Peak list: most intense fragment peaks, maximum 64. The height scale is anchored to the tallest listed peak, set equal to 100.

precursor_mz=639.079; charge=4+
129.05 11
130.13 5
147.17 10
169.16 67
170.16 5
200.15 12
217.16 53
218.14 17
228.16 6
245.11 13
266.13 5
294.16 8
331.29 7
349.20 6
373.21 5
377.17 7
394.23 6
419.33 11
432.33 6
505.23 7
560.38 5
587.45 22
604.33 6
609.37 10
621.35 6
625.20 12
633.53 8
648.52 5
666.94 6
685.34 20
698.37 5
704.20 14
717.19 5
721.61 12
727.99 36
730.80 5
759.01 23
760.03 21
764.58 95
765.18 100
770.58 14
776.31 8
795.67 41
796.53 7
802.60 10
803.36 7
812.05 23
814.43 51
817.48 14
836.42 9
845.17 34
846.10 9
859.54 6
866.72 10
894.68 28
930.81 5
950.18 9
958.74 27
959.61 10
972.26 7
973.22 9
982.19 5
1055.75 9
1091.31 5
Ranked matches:
1. LMQAGHQVVAWDRSDEAVQTLAK - 0.99
Modified residues: none; Elemental formula: C110H177N33O35S; Explained intensity: 41%; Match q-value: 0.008; Order taken from the database: A10-W11, R13-D15, E16-V18, L21-A22
Identified fragments:
- y1-H2O, 129.05
- y1, 147.17
- y2-H2O, 200.15
- a2, 217.16
- b2, 245.11
- y3, 331.29
- b3, 373.21
- y4, 432.33
- y5, 560.38
- y11^2, 609.37
- b6-NH3, 621.35
- y12^2, 666.94
- y18^3, 685.34
- y19^3, 704.20
- y20^3, 727.99
- y21^3, 770.58
- y14^2, 795.67
- y22^3, 814.43
- y15^2, 845.17
- y8, 859.54
- y16^2, 894.68
- y17^2, 958.74
- y19^2, 1055.75
- y20^2, 1091.31

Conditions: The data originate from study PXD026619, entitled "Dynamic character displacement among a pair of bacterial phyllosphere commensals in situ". Species in the dataset: Rhizobium sp. Leaf68 and Sphingomonas sp. Leaf257. enzyme=trypsin. MS/MS on Orbitrap Fusion, fragmentation by HCD. Low-resolution MS/MS; allow 0.5 m/z on fragment masses.